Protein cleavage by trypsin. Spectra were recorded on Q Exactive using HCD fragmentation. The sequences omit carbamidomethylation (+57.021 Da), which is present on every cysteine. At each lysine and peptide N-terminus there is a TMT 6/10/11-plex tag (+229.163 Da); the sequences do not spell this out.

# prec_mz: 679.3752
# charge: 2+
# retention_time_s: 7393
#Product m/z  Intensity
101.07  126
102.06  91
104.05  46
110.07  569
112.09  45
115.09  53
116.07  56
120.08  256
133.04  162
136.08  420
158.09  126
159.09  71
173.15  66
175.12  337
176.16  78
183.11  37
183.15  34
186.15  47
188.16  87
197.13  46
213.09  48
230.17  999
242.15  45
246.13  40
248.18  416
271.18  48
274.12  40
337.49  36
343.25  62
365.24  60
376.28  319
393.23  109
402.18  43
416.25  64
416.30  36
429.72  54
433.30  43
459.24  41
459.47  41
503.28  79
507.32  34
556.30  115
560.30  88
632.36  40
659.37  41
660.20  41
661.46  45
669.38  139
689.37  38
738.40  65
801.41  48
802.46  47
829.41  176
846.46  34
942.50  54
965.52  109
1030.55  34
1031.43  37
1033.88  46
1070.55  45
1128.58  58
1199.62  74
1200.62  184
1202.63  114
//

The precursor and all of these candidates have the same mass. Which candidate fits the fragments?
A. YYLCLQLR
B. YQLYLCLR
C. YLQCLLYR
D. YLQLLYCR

Answer: A
Tally of matched b and y ions: 10 for A, 4 for B, 3 for C and 3 for D.

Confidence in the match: 99%
Assignments:
| m/z | ion |
|---|---|
| 101.07 | imm(Q) |
| 112.09 | imm(R-NH3) |
| 133.04 | imm(C(cam)) |
| 136.08 | imm(Y) |
| 158.09 | y1-NH3 |
| 175.12 | y1 |
| 230.17 | intact tag |
| 271.18 | y2-NH3 |
| 365.24 | a1 |
| 393.23 | b1 |
| 402.18 | internal CLQ |
| 556.30 | b2 |
| 669.38 | b3 |
| 689.37 | y5 |
| 801.41 | a4 |
| 802.46 | y6 |
| 829.41 | b4 |
| 942.50 | b5 |
| 965.52 | y7 |
| 1070.55 | b6 |